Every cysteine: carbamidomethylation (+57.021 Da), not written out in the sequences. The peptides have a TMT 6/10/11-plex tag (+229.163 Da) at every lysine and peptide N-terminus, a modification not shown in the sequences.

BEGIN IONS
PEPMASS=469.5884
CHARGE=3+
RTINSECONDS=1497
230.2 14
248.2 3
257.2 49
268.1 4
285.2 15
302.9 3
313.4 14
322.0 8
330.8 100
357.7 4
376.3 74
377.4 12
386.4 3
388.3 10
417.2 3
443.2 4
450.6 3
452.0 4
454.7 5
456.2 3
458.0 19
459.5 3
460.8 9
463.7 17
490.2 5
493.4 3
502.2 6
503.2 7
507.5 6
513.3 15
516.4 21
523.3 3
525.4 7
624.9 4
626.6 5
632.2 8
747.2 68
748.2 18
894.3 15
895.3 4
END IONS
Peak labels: 376.3 y1 +K, 513.3 y2 +H, 257.2 y2^2, 330.8 y3^2 +F, 388.3 y4^2 +D, 503.2 b2 +CI, 632.2 b3 +E, 747.2 b4 +D, 894.3 b5 +F, 516.4 b6^2 +H, 463.7 parent-H2O^3, 377.4 y1 iso1, 748.2 b4 iso1, 895.3 b5 iso1
Putative peptide: CIEDFHK
Assignment confidence: 0.98
Molecular formula: C57[13C]8H101N13[15N]2O17S
Monoisotopic mass: 1405.7430 Da
Termini: one end was not made by the enzyme
Order not shown by the fragments: C1-I2

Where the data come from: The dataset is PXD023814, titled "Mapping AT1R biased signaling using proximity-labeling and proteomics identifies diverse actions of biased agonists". Species: Homo sapiens. Experimental condition: material: cells (streptavidin-enriched proximity-labeled proteins); genotype: doxycycline-inducible AT1R-APEX overexpression; extract: biotin-streptavidin enrichment; method: TMT multiplexed labeling, Orbitrap. The proteins underwent trypsin digestion. The spectra were recorded with CID fragmentation. Fragment masses are of low resolution, good to about 0.5 m/z.